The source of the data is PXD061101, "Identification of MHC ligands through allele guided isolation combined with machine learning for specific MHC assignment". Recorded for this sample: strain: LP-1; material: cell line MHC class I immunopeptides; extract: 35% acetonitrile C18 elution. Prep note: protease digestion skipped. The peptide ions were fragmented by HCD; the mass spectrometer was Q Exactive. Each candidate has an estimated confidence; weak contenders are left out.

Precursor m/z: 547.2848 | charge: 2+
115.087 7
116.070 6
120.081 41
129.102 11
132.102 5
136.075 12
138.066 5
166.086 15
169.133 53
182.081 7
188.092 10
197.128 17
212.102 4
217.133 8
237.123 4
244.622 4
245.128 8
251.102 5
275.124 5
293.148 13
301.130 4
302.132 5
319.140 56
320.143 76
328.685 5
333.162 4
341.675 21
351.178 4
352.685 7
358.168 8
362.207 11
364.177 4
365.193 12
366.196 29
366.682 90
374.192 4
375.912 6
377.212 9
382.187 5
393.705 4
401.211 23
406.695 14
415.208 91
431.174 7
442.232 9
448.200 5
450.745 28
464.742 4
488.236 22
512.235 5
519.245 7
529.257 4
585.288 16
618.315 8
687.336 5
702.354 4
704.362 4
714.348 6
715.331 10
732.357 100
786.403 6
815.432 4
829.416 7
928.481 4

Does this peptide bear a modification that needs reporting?
None to report.

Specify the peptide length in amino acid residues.
Residues: 9.

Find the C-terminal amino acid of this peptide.
Phenylalanine, F.

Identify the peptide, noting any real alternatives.
FPHHVNPVF
Conf.: very strong
Close rivals: -

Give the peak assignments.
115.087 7 unassigned
116.070 6 unassigned
120.081 41 immonium F
129.102 11 unassigned
132.102 5 unassigned
136.075 12 unassigned
138.066 5 unassigned
166.086 15 y1
169.133 53 internal-PV-CO
182.081 7 unassigned
188.092 10 unassigned
197.128 17 internal-PV
212.102 4 internal-NP
217.133 8 a2
237.123 4 unassigned
244.622 4 unassigned
245.128 8 b2
251.102 5 unassigned
275.124 5 internal-HH
293.148 13 unassigned
301.130 4 unassigned
302.132 5 unassigned
319.140 56 unassigned
320.143 76 unassigned
328.685 5 unassigned
333.162 4 unassigned
341.675 21 unassigned
351.178 4 internal-HVN
352.685 7 unassigned
358.168 8 b6-NH3++
362.207 11 y3
364.177 4 b3-H2O
365.193 12 unassigned
366.196 29 unassigned
366.682 90 b6++
374.192 4 internal-HHV
375.912 6 unassigned
377.212 9 unassigned
382.187 5 b3
393.705 4 unassigned
401.211 23 unassigned
406.695 14 b7-NH3++
415.208 91 b7++
431.174 7 unassigned
442.232 9 unassigned
448.200 5 unassigned
450.745 28 unassigned
464.742 4 b8++
488.236 22 internal-HHVN
512.235 5 unassigned
519.245 7 b4
529.257 4 unassigned
585.288 16 internal-PHHVN
618.315 8 b5
687.336 5 unassigned
702.354 4 unassigned
704.362 4 a6
714.348 6 b6-H2O
715.331 10 b6-NH3
732.357 100 b6
786.403 6 unassigned
815.432 4 unassigned
829.416 7 b7
928.481 4 b8

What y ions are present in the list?
y1 and y3.